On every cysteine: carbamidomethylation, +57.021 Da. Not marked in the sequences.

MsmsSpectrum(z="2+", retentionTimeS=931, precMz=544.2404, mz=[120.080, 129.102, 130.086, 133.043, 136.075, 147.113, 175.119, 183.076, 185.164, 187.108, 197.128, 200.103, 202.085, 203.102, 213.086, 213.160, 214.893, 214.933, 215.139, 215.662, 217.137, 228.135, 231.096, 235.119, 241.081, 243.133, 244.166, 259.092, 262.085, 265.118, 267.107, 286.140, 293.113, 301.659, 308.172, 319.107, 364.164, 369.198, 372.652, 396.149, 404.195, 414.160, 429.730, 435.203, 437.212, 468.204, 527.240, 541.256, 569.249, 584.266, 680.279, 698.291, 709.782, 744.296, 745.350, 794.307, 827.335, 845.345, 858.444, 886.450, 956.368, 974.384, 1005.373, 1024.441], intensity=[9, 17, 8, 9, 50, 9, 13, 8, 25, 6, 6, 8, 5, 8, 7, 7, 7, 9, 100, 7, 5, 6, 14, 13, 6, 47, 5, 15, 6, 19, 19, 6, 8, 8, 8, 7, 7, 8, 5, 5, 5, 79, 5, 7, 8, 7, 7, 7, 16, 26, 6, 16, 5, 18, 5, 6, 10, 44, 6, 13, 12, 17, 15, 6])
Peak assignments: y(3) +HEE (414.160), y(4) +I (527.240), y(5) +G (584.266), y(6) +C (744.296), y(6)^2+ (372.652), y(7) +T (845.345), y(8) +E (974.384), b(2) +IE (243.133), y(2)-H2O (259.092), y(3)-H2O (396.149), y(7)-H2O (827.335), y(8)-H2O (956.368), a(2) (215.139), int. ET-CO (203.102), int. ET-H2O (213.086), int. ET (231.096), int. TC (262.085), int. HE (267.107), int. GIH (308.172), int. TCG (319.107), int. GIHE (437.212), int. CGIH (468.204), C(cam) immonium (133.043)
Match: IETCGIHEE [0.99]
Modified residues: only the fixed ones
Elemental formula: C44H70N12O18S
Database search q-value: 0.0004
Species: Mus musculus
Peptide ends: one end was not made by the enzyme

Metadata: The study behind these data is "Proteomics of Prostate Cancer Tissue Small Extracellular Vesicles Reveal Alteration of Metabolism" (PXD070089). Sample origin: Mus musculus. Experimental condition: material: prostate tissue small extracellular vesicles; extract: ultracentrifugation with iodixanol density cushion. Peptides were generated by digestion with trypsin. Fragmentation was carried out by HCD, with Q Exactive HF as the instrument.